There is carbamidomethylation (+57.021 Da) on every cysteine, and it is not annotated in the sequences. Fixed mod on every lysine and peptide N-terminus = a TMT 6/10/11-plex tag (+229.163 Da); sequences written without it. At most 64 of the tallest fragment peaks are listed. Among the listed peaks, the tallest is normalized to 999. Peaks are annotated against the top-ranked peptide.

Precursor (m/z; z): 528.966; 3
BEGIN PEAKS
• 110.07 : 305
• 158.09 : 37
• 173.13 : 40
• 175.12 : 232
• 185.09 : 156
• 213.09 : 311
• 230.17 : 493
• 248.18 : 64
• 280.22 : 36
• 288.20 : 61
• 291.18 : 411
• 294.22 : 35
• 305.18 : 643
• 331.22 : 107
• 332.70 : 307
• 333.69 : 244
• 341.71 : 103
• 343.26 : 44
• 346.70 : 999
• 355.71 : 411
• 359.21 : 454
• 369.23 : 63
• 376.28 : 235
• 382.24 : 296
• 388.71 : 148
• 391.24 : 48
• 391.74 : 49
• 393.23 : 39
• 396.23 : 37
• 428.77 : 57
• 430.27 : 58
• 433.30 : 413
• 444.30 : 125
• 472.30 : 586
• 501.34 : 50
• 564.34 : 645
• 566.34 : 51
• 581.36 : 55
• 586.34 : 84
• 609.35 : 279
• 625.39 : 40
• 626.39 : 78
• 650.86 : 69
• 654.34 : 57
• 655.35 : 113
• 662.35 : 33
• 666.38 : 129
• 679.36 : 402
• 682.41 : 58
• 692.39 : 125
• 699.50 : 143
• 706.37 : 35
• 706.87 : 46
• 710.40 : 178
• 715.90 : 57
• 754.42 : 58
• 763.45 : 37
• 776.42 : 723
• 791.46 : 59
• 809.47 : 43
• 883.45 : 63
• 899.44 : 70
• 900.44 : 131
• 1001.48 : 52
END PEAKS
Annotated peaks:
376.28 → y1 +K
433.30 → y2 +G
564.34 → y3 +M
679.36 → y4 +D
776.42 → y5 +P
388.71 → y5(2+)
359.21 → b1 +E
472.30 → b2 +I
609.35 → b3 +H
305.18 → b3(2+)
710.40 → b4 +T
355.71 → b4(2+)
809.47 → b5 +V
692.39 → b4-H2O
346.70 → b4-H2O(2+)
791.46 → b5-H2O
396.23 → b5-H2O(2+)
331.22 → a1
444.30 → a2
581.36 → a3
682.41 → a4
185.09 → internal PD-CO
213.09 → internal PD
110.07 → immonium H
230.17 → cleaved tag
Peptide candidates:
1. EIHTVPDMGK (prob. 99%)
PTMs: only the fixed ones
Backbone bonds with an ion: 9 of 9
Measured neutral mass: 1583.876 Da
Order taken from the database: none

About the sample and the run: Species in the dataset: Homo sapiens and Mus musculus. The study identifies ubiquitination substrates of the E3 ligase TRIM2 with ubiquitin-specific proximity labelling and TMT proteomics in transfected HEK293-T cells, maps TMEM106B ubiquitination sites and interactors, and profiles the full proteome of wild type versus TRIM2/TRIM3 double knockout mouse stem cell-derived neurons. Sample details: method: TMT isobaric labelling, high pH reversed-phase fractionation, nanoLC-MS/MS DDA; fraction: fraction 11. The protease used was trypsin. Precursors were fragmented using HCD.